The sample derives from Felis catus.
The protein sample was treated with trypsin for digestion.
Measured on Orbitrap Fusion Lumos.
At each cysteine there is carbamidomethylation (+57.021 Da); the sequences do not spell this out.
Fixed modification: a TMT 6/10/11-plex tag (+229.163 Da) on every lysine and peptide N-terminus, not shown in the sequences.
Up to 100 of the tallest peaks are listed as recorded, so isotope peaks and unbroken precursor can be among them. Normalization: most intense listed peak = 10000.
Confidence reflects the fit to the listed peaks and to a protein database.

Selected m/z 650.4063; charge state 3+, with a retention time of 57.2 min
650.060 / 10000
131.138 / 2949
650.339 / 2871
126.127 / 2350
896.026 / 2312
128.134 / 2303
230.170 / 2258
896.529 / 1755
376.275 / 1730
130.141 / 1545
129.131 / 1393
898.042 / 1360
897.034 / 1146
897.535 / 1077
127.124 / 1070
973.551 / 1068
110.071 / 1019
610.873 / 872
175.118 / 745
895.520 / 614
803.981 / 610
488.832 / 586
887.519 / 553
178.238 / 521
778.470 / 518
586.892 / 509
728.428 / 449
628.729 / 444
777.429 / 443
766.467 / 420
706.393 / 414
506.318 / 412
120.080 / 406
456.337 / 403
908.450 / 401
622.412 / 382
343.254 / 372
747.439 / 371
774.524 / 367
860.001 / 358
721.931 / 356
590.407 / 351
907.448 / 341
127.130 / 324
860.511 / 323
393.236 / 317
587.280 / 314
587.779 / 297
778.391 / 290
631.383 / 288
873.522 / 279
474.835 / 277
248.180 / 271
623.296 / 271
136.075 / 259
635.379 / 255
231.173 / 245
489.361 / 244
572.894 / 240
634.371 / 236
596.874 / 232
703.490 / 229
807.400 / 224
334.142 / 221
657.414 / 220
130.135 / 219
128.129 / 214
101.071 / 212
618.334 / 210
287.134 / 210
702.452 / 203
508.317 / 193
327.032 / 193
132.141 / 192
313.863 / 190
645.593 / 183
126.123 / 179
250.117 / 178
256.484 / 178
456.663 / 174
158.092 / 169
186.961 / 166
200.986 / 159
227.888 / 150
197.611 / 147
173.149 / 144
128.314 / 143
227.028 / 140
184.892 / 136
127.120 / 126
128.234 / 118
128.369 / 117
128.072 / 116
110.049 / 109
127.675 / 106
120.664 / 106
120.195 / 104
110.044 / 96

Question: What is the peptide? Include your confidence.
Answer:
1. IIYKPVAGGESK (0.99)

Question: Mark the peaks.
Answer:
* 126.123 = tag reporter
* 126.127 = tag reporter
* 127.120 = tag reporter
* 127.124 = tag reporter
* 127.130 = tag reporter
* 128.129 = tag reporter
* 128.134 = tag reporter
* 129.131 = tag reporter
* 130.135 = tag reporter
* 130.141 = tag reporter
* 131.138 = tag reporter
* 132.141 = tag reporter isotope
* 136.075 = Imm-Y
* 230.170 = whole tag
* 231.173 = whole tag isotope
* 343.254 = b1
* 376.275 = y1
* 456.337 = b2
* 488.832 = b4 2+
* 586.892 = b6 2+
* 622.412 = b7 2+
* 706.393 = y5
* 747.439 = y10 2+
* 777.429 = y6
* 778.470 = b11-H2O 2+
* 803.981 = y11 2+
* 973.551 = y8

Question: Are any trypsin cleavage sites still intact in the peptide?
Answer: None were missed.